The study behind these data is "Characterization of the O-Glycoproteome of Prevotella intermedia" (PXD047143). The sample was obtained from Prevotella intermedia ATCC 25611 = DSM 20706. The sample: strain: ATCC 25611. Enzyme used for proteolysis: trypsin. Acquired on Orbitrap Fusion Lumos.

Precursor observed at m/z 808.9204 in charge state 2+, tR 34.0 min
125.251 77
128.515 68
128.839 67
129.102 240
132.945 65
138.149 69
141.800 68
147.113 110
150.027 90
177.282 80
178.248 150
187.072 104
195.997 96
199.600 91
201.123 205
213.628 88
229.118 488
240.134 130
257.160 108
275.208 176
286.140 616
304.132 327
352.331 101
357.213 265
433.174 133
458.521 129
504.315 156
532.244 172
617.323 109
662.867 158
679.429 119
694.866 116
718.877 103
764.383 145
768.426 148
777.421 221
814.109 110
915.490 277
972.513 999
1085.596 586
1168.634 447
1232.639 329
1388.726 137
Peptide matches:
#1 VEGVM(ox)LGFTYTQKK (confidence 0.99)
Modifications: oxidation on M5 | Formula: C73H117N17O22S | Explained intensity: 71% | Bonds covered: 10 of 13 | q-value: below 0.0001 | Precursor neutral mass: 1615.826 Da
Ions assigned:
ion	m/z
y1-H2O	129.102
y1	147.113
int. EG	187.072
a2	201.123
b2	229.118
int. QK	257.160
y2	275.208
b3	286.140
int. GVM(ox)	304.132
int. EGVM(ox)	433.174
y4	504.315
b5	532.244
y12-CH4SO^2	662.867
y12^2	694.866
y6	768.426
y7	915.490
y8	972.513
y9	1085.596
y10-CH4SO	1168.634
y10	1232.639
y12	1388.726